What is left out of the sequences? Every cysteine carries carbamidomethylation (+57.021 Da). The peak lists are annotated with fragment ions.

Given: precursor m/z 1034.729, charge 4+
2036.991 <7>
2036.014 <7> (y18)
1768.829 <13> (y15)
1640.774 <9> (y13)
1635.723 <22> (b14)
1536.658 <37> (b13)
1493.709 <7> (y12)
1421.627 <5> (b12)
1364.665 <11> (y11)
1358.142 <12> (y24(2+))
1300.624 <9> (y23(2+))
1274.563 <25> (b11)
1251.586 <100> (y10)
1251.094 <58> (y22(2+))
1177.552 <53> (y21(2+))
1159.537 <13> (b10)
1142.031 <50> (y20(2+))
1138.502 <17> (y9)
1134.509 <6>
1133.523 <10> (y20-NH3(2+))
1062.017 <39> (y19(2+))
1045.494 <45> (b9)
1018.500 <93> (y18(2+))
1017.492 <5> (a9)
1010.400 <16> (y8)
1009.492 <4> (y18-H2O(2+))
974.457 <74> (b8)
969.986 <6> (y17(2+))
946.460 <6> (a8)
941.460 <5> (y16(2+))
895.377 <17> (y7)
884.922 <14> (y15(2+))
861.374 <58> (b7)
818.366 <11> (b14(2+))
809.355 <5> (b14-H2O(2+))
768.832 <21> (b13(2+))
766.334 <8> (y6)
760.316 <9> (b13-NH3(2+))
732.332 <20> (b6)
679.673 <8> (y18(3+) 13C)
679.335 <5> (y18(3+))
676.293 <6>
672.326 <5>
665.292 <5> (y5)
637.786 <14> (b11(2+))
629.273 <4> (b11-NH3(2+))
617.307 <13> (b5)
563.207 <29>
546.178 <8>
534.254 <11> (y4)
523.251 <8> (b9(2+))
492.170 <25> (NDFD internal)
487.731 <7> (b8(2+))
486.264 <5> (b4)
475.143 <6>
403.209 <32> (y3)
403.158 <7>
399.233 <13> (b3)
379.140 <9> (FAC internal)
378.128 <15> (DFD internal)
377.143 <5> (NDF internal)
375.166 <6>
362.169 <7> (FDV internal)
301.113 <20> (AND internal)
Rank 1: RLESMDEIANDFDVFACSPGLGAFELLKDETMMPMR
Probability correct: 0.99
Other candidates: none
Mods: only the fixed ones | Formula: C178H279N45O58S5 | Intensity explained: 93% | Backbone bonds with an ion: 30 of 35 | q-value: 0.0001 | Neutral mass: 4134.887 Da

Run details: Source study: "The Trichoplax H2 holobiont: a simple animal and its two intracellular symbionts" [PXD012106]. The sample material stems from Trichoplax sp. H2. Enzymatic digestion was performed using trypsin. Spectra were acquired by HCD fragmentation; the instrument was Q Exactive.